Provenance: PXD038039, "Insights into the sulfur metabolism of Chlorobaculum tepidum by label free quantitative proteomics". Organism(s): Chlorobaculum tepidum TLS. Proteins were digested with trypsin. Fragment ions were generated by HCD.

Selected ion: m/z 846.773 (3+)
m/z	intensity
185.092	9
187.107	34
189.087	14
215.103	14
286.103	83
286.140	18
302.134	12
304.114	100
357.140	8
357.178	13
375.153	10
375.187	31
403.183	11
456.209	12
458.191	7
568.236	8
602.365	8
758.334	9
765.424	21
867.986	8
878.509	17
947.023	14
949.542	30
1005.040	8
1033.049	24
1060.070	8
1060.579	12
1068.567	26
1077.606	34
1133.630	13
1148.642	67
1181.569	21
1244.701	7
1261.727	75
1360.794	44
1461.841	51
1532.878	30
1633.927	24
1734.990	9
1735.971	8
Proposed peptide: TSDVAGDGTTTATVLAQAIYREGLK, 0.99
Modified residues: none | Chemical formula: C108H180N30O40 | Calculated mass: 2537.2973 Da | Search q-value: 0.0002 | Protein's organism: Chlorobaculum tepidum | Precursor neutral mass: 2537.297 Da | Order not shown by the fragments: T1-S2, G6-D7, G8-T9, R21-K25
Marked peaks:
185.092	9	?
187.107	34	int DV-CO
189.087	14	b2
215.103	14	int DV
286.103	83	b3-H2O
286.140	18	int DVA
302.134	12	int SDV
304.114	100	b3
357.140	8	?
357.178	13	?
375.153	10	int DGTT
375.187	31	a4
403.183	11	b4
456.209	12	b5-H2O
458.191	7	?
568.236	8	?
602.365	8	y5
758.334	9	?
765.424	21	y6
867.986	8	y16²⁺
878.509	17	y7
947.023	14	y18²⁺
949.542	30	y8
1005.040	8	?
1033.049	24	y20²⁺
1060.070	8	?
1060.579	12	y9-NH3
1068.567	26	y21²⁺
1077.606	34	y9
1133.630	13	?
1148.642	67	y10
1181.569	21	?
1244.701	7	y11-NH3
1261.727	75	y11
1360.794	44	y12
1461.841	51	y13
1532.878	30	y14
1633.927	24	y15
1734.990	9	?
1735.971	8	?